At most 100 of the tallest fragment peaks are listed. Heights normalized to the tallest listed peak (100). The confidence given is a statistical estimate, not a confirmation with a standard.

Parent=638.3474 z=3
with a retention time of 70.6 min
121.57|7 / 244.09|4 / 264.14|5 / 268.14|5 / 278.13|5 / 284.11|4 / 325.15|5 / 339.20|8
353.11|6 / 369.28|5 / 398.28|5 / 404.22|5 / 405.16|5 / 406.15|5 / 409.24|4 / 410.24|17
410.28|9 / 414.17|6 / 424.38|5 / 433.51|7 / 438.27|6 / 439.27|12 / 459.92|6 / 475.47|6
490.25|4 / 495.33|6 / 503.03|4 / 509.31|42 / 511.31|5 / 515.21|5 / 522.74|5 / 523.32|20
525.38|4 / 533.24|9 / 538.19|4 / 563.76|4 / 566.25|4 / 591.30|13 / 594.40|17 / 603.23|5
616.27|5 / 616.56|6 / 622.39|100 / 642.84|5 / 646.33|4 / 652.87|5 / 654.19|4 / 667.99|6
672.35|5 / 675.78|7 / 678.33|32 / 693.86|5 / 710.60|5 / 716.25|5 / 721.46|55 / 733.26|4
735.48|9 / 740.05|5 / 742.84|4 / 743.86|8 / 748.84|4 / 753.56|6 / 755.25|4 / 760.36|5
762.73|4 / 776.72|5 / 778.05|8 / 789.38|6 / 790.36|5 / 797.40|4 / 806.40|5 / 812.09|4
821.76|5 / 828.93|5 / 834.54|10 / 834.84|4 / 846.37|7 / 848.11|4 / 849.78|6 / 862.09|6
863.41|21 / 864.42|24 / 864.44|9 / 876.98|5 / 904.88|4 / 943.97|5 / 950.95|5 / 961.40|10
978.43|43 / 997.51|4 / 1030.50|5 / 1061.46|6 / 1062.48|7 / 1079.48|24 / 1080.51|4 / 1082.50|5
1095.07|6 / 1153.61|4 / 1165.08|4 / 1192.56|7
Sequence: VPQIAIVITDGQSTDEVK 0.99
Mods: none
Bond coverage: 11 of 17
From protein: VWFA domain-containing protein (A0A8C9XHF1)
Measured neutral mass: 1912.020 Da
Fragment assignments: y4 (490.25), y5 (591.30), y6 (678.33), y7 (806.40), y8 (863.41), y9 (978.43), y10 (1079.48), y11 (1192.56), y12^2 (646.33), b4 (438.27), b5 (509.31), b6 (622.39), b7 (721.46), b8 (834.54), y8-NH3 (846.37), y9-NH3 (961.40), y10-H2O (1061.46), y13-H2O^2 (693.86), a4 (410.28), a6 (594.40), internal PQIA (410.24), internal PQIAI (523.32)

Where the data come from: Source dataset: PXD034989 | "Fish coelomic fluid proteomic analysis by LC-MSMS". For digestion, trypsin was used. The spectra were recorded on timsTOF Pro.